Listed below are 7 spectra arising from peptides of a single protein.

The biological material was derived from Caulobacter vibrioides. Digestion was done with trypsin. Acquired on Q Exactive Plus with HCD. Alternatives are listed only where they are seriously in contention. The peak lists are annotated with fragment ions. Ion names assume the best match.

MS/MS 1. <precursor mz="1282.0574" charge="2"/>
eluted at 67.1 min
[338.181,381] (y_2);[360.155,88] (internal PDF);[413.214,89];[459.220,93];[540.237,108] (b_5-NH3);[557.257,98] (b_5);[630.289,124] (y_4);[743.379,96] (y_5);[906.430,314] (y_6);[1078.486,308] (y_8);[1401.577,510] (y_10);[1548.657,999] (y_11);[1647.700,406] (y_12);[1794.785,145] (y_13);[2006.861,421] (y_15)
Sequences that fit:
1. LAEENPDFVFC[+57.0215]YGDYIYEYR, probability 99%

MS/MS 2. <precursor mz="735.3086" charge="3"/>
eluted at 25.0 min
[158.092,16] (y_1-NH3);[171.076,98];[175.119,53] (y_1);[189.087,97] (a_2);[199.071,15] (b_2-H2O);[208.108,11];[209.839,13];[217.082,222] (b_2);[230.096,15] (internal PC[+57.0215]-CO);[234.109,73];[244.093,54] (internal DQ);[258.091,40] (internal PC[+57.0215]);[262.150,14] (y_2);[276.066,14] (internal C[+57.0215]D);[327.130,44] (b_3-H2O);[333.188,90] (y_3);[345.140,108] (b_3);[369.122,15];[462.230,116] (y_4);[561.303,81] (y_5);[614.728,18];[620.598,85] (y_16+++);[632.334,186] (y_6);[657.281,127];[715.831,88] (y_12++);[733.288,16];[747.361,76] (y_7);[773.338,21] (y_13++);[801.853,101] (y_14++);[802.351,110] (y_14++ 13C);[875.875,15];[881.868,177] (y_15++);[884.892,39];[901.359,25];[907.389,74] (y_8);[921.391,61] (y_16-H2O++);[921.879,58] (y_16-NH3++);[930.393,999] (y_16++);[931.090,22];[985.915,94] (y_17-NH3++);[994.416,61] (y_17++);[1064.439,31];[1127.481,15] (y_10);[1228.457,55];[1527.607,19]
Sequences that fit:
1. TDQPC[+57.0215]GDRFGYC[+57.0215]DAVEASR, probability 99%

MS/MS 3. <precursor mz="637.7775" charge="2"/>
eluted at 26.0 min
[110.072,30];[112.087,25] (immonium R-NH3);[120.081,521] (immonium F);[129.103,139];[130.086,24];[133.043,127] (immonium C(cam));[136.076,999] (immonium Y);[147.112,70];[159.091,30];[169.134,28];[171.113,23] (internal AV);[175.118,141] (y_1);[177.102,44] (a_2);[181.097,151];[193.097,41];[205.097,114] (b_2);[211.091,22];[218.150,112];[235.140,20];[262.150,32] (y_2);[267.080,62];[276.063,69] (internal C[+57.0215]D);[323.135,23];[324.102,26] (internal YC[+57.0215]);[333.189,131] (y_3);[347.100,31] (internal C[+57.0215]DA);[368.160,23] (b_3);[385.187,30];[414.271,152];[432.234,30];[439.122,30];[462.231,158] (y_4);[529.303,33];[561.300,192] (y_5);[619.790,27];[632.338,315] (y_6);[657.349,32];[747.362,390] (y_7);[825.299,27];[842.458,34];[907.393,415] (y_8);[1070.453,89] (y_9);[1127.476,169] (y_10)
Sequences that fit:
1. FGYC[+57.0215]DAVEASR, probability 99%

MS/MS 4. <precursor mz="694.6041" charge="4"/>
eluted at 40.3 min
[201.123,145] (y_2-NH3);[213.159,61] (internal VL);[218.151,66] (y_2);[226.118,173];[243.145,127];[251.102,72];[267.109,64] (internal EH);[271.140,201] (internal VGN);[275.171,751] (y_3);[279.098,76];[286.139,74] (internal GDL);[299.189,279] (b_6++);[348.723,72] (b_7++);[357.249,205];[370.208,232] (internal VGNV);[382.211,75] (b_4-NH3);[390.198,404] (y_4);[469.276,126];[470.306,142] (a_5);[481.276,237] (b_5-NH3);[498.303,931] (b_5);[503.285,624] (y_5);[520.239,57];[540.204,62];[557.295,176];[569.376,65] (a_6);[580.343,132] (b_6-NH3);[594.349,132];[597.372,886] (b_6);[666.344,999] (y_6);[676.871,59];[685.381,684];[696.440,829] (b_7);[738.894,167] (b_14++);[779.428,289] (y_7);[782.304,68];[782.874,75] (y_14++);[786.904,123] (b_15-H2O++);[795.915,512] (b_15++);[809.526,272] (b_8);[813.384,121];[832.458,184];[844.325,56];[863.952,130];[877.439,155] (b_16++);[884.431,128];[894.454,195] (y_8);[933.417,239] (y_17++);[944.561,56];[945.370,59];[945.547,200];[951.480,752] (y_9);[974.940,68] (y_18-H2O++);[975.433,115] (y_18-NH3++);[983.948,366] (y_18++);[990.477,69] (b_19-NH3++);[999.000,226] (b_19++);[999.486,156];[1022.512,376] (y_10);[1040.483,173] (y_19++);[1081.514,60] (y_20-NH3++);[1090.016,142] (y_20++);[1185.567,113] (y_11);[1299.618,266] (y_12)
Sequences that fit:
1. KVGNVVVLTGDEHQNYAGDLYLDGAK, probability 99%

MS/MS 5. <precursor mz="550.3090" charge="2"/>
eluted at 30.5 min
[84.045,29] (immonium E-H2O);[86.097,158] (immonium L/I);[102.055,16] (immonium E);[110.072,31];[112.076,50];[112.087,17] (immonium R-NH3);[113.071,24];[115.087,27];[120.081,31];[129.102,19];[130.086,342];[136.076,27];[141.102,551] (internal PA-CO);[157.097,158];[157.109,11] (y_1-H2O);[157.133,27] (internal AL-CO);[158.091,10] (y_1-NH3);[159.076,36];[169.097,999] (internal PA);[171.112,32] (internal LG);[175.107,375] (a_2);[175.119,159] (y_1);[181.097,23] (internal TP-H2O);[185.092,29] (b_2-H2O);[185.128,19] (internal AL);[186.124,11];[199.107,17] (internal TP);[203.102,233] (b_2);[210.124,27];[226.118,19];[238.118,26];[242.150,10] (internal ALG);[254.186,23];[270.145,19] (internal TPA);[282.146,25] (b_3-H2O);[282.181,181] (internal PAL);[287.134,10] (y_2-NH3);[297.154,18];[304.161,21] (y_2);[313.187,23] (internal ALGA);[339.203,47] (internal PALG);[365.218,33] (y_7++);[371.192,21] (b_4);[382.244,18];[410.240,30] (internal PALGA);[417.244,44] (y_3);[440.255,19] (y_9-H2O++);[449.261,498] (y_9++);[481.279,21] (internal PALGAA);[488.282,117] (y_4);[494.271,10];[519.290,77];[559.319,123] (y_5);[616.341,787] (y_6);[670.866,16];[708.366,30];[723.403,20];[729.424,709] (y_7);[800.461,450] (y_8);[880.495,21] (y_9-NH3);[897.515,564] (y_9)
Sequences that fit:
1. TTPALGAALER, probability 99%

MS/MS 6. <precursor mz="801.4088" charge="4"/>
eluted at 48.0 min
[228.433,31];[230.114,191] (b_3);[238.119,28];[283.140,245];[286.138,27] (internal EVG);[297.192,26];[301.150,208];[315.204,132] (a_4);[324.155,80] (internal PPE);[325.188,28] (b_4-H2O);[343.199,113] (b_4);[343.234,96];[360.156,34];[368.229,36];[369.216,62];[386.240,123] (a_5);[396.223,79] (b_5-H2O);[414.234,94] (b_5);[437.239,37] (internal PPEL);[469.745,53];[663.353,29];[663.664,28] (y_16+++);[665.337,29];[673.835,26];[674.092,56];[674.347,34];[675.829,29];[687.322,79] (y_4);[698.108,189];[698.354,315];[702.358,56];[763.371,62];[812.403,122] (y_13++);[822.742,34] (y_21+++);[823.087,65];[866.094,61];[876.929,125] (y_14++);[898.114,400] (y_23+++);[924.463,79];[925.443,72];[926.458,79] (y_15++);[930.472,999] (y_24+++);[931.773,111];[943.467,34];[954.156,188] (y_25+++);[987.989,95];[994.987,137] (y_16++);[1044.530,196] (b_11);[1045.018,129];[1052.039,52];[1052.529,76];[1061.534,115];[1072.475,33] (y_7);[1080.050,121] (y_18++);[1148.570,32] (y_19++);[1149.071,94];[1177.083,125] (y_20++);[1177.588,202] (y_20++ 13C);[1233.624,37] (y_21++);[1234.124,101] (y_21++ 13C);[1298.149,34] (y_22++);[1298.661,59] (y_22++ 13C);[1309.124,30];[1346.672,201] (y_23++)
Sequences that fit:
1. GTAIAPPELGHAVHVEVGGLQPNRDYWYR, probability 99%

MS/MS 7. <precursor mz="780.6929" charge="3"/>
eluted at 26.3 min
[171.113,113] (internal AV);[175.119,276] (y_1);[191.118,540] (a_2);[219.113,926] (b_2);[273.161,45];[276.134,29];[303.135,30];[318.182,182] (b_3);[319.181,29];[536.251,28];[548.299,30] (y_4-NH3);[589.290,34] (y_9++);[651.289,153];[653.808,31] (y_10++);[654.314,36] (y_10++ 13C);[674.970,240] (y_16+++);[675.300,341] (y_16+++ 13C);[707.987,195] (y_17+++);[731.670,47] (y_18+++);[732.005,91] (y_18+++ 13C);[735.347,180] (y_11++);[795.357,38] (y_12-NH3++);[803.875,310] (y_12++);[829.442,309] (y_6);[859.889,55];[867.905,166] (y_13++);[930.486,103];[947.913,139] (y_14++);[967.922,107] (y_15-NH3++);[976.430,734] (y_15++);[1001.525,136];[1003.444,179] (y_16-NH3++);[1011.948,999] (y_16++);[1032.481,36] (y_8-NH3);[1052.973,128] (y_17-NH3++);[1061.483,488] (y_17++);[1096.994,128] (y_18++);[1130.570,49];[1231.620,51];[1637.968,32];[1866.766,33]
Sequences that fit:
1. FAVAGC[+57.0215]QHYEQGYYTAYRR, probability 99%

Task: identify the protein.
Alkaline phosphatase (CCNA_01636, A0A0H3C7W8).

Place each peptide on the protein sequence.
GTAIAPPELGHAVHVEVGGLQPNRDYWYR (101-129), TTPALGAALER (144-154), FAVAGCQHYEQGYYTAYRR (157-175), LAEENPDFVFCYGDYIYEYR (176-195), TDQPCGDRFGYCDAVEASR (325-343), FGYCDAVEASR (333-343), KVGNVVVLTGDEHQNYAGDLYLDGAK (411-436).

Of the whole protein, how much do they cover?
The peptides include 124 of the 528 residues of the protein (23%).